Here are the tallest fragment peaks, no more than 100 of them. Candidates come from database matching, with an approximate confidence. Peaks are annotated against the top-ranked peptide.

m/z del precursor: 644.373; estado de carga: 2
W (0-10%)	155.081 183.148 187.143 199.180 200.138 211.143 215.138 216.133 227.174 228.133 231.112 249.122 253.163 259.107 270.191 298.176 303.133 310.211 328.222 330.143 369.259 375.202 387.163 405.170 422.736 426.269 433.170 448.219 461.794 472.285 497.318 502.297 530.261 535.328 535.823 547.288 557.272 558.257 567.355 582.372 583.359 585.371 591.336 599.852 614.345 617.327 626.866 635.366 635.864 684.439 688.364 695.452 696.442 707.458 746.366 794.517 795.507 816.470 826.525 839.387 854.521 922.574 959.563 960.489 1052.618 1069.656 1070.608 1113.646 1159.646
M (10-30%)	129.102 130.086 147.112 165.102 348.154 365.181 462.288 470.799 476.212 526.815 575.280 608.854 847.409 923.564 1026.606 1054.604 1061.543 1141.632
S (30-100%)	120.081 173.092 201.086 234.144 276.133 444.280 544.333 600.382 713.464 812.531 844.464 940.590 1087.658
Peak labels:
147.112 y1 +K
234.144 y2 +S
444.280 y4 +PI
600.382 y5 +R
713.464 y6 +L
812.531 y7 +V
940.590 y8 +Q
470.799 y8^2+
1087.658 y9 +F
544.333 y9^2+
608.854 y10^2+ +E
201.086 b2 +AE
348.154 b3 +F
476.212 b4 +Q
575.280 b5 +V
688.364 b6 +L
844.464 b7 +R
422.736 b7^2+
1054.604 b9 +PI
1141.632 b10 +S
129.102 y1-18
130.086 y1-17
216.133 y2-18
426.269 y4-18
582.372 y5-18
583.359 y5-17
695.452 y6-18
696.442 y6-17
794.517 y7-18
795.507 y7-17
922.574 y8-18
923.564 y8-17
461.794 y8-18^2+
462.288 y8-17^2+
1069.656 y9-18
535.328 y9-18^2+
535.823 y9-17^2+
599.852 y10-18^2+
330.143 b3-18
557.272 b5-18
558.257 b5-17
173.092 a2
448.219 a4
547.288 a5
816.470 a7
1026.606 a9
635.366 prec-18^2+
635.864 prec-17^2+
183.148 int(PI-28)
200.138 int(QV-28)
211.143 int(PI)
228.133 int(QV)
270.191 int(LR)
276.133 int(FQ)
298.176 int(PIS)
369.259 int(VLR)
375.202 int(FQV)
497.318 int(QVLR)
120.081 Imm-F
Top hit: AEFQVLRPISK
Match probability: 99%
Mods: none
Chemical formula: C59H98N16O16
Monoisotopic mass: 1286.7347 Da
Share of listed intensity explained: 83%
Protein match: ATP-dependent RNA helicase homolog DQX1 (DQX1, Q8TE96)
Taxon: Homo sapiens
Measured neutral mass: 1286.731 Da
Order not shown by the fragments: P8-I9

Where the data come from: The origin of the sample is Homo sapiens. Cleaved with trypsin. The experiment used HCD for fragmentation.